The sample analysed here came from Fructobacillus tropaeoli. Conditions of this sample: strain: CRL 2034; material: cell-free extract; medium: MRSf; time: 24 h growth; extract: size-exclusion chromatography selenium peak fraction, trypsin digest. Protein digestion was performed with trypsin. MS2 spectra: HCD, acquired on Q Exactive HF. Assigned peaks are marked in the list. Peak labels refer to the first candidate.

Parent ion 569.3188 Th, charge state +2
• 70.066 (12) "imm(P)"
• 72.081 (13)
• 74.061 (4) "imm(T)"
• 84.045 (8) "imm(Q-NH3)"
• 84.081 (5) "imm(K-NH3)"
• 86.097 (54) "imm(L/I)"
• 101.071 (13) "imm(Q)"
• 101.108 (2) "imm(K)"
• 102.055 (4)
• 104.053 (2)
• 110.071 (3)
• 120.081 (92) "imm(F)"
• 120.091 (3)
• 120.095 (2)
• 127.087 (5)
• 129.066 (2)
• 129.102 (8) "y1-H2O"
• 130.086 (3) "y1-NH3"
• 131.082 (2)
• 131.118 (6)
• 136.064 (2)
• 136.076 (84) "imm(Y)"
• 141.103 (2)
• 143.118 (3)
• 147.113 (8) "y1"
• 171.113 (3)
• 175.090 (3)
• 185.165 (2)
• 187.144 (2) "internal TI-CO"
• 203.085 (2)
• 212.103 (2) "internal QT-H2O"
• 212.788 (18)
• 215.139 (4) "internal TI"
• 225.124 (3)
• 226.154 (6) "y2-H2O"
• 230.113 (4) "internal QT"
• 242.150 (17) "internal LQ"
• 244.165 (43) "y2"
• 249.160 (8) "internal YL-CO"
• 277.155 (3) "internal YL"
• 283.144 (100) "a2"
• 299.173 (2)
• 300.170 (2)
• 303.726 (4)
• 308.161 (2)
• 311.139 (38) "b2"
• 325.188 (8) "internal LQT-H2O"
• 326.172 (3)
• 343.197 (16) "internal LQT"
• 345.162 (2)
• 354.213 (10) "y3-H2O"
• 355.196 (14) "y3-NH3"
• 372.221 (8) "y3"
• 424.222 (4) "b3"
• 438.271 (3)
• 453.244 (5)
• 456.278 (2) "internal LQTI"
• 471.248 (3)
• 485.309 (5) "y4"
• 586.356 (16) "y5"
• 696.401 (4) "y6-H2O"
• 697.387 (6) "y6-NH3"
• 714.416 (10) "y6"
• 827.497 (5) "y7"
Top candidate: FYLQTIQPK, probability 0.99
Modified residues: none
Formula: C55H84N12O14
Precursor error: +0.0 ppm
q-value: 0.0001
Protein match: UDP-N-acetylmuramoyl-tripeptide--D-alanyl-D-alanine ligase (murF, A0A3F3HA81)
Location: 94-102
Precursor neutral mass: 1136.623 Da